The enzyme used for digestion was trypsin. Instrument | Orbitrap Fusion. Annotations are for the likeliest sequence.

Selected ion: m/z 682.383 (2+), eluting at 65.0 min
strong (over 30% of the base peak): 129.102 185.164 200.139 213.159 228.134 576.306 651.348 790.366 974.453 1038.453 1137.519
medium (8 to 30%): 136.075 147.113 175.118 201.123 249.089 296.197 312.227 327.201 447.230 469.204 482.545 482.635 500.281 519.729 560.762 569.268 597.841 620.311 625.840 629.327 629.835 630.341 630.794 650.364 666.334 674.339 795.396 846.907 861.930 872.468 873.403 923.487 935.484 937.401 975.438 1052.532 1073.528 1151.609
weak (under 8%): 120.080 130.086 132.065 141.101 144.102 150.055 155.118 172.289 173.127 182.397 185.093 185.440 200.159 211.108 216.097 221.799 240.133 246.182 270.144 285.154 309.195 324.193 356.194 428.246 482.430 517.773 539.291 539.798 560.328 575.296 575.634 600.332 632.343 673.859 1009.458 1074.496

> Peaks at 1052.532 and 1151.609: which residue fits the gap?
They sit 99.077 apart, and that matches valine (V) (residue mass 99.068).

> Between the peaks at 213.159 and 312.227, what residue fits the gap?
A residue mass of 99.068, that of valine (V), matches the observed gap of 99.068.

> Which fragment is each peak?
y6 at 795.396 | y7 at 923.487 | y8 at 1052.532 | y9 at 1151.609 | y9^2+ at 576.306 | y10^2+ at 625.840 | b2 at 213.159 | b3 at 312.227 | a2 at 185.164 | Y immonium at 136.075

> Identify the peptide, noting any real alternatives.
{"IVVEKNERYTL": "98%"}

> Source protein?
Glucose-1-phosphate adenylyltransferase (glgD, A0A3E2VR19, Enterocloster citroniae), residues 363 to 373; it is shared, with other genes numbering 2.

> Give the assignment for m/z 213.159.
m/z 213.159 is due to b2, that is, the first 2 residues (IV), charge 1+.

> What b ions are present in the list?
b2 and b3.